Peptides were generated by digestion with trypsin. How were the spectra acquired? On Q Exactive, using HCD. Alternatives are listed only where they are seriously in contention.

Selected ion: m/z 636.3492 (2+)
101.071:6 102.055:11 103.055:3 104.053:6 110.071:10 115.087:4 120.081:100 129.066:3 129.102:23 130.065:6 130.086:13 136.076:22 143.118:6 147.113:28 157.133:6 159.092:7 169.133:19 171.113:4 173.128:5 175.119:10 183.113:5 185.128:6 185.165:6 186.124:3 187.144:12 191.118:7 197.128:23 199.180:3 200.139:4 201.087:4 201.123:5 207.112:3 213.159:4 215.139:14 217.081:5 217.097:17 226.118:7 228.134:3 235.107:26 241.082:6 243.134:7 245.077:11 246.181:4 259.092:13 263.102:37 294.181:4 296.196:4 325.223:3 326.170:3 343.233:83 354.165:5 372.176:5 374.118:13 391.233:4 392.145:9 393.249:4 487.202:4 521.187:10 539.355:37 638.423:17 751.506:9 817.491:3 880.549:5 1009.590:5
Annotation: none made
Ranking: no reliable match